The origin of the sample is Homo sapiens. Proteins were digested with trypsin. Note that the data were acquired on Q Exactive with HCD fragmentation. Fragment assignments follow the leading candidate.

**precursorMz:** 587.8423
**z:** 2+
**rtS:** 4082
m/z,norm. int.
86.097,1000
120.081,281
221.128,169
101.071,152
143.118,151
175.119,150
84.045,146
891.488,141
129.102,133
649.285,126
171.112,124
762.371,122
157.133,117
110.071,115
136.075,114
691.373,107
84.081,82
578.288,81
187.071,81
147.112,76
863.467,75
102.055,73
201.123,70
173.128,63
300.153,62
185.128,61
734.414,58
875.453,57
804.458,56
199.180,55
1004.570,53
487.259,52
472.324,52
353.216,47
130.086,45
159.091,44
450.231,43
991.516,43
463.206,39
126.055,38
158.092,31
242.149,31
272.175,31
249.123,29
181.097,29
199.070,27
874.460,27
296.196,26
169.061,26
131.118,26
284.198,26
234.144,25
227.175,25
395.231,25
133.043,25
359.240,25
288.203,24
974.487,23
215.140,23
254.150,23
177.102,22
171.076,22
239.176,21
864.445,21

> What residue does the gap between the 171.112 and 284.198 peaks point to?
A gap of 113.086 fits leucine or isoleucine (L/I), residue mass 113.084.

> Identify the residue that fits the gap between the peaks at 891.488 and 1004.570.
gap=113.082; residue=leucine or isoleucine (L/I); residue mass=113.084

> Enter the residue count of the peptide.
It contains 11 residues.

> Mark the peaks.
175.119 y1; 450.231 y4; 578.288 y5; 691.373 y6; 804.458 y7; 891.488 y8; 1004.570 y9; 171.112 b2; 284.198 b3; 158.092 y1-NH3; 874.460 y8-NH3; 353.216 b4-H2O; 143.118 a2; 84.045 Q-NH3 immonium; 86.097 L/I immonium; 101.071 Q immonium

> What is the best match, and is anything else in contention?
GILSLIQSSTR (confident)
Apparently also in the isolation window: ALQEFDLALR [z=2] - 185.128 b2; 288.203 y2; 359.240 y3; 472.324 y4; 863.467 y7; 991.516 y8